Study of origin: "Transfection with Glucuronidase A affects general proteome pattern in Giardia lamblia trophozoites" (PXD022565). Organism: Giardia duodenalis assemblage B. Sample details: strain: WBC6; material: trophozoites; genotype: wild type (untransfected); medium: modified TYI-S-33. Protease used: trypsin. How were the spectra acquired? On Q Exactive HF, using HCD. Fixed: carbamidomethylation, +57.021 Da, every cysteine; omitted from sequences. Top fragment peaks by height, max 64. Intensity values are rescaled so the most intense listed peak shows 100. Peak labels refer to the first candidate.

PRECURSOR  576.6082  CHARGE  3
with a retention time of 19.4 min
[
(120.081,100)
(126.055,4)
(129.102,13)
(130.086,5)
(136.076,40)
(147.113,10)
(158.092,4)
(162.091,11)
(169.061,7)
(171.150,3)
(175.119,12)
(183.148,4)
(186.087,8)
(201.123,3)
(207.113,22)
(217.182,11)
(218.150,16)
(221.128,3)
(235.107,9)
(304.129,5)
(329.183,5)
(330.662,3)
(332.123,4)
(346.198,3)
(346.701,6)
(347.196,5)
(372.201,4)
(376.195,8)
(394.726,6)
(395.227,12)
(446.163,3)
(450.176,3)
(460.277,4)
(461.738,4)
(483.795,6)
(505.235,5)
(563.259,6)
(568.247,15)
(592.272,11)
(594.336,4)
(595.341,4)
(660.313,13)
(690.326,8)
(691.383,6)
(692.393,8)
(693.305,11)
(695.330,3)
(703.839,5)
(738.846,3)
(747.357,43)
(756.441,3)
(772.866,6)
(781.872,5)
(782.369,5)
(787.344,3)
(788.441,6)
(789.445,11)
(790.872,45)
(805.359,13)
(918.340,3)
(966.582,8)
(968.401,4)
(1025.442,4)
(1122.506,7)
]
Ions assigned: 175.12: y1 | 376.20: y3 | 505.24: y4 | 592.27: y5 | 693.31: y6 | 1122.51: y10 | 703.84: y12++ | 747.36: y13++ | 790.87: y14++ | 235.11: b2 | 158.09: y1-NH3 | 695.33: y12-NH3++ | 738.85: y13-NH3++ | 781.87: y14-H2O++ | 782.37: y14-NH3++ | 304.13: b3-H2O | 207.11: a2 | 372.20: int(SQR) | 120.08: imm F
Peptide candidates: {"FSSQRPQGFTSESNR": 0.99}
Mods: none | Theoretical neutral mass: 1726.8023 Da | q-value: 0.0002 | Order not shown by the fragments: Q4-R5, P6-F9, S13-N14
Likely co-fragmented peptide: QGYDDDLEAK, 2+, precursor 577.25. Ions: 147.11: y1 | 186.09: b2 | 218.15: y2 | 460.28: y4 | 690.33: y6 | 805.36: y7 | 1025.44: y9